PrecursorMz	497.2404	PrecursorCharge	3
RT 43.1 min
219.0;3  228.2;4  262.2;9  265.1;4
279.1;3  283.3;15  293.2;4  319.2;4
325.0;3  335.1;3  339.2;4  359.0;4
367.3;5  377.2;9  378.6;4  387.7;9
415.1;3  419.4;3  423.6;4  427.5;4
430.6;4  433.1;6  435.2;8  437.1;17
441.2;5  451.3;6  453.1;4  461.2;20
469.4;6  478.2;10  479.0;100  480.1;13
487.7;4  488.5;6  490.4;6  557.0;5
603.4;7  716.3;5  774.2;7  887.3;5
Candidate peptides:
1. [Acetyl]-HGENFM[Oxidation]ILLDSR (85%)
Molecular formula: C64H100N18O21S
Monoisotopic mass: 1488.7031 Da
Bonds covered: 5 of 11
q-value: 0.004
Taxon: Bacillus subtilis
Precursor neutral mass: 1488.699 Da
Order not fixed by the main ion series: H1-M6, S11-R12
Matched peaks: b2-H2O = 219.0; y2 = 262.2; y3 = 377.2; b6++ = 387.7; b7-H2O++ = 435.2; y4 = 490.4; y5 = 603.4; y6 = 716.3; b6 = 774.2; b7 = 887.3

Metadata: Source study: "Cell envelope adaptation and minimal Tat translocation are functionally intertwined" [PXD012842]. Organism: Bacillus subtilis subsp. subtilis. Enzyme used for proteolysis: trypsin. Measured on LTQ Orbitrap (CID). Fragment tolerance: 0.5 m/z.